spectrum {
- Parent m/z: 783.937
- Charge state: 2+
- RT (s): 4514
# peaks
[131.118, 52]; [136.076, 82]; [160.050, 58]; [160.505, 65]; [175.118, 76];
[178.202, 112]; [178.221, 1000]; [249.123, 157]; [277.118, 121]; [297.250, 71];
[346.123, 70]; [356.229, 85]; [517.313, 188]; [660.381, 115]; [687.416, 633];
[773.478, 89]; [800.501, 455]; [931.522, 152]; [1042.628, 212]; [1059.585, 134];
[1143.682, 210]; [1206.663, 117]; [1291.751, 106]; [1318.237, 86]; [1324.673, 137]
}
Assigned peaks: y(6) (687.416); y(7) (800.501); y(8) (1042.628); y(9) (1143.682); y(4) (517.313); a(2) (249.123); b(2) (277.118); int K[+114.0429]L (356.229); y(1) (175.118)
Peptide candidates:
1) EFFTK[+114.0429]LGITQLR: near certain
Modified residues: a diglycine remnant of ubiquitin on K5
Formula: C72H115N19O20
Theoretical neutral mass: 1565.8566 Da
Cleavages seen: 7 of 11
Source protein: Phenylalanine--tRNA ligase alpha subunit (FARSA, Q9Y285)
Location: 393-404
Observed mass: 1565.859 Da
Residues the ladder does not order: E1-F2, G7-I8, T9-L11

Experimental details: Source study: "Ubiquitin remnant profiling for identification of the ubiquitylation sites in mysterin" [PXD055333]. Source organism: Homo sapiens. Sample details: strain: HEK293T; material: cells; genotype: mysterin wild type overexpression; extract: K-ε-GG ubiquitin remnant peptide enrichment. Digestion protease: trypsin. The instrument in this experiment was Orbitrap Fusion Lumos; ions were fragmented by HCD.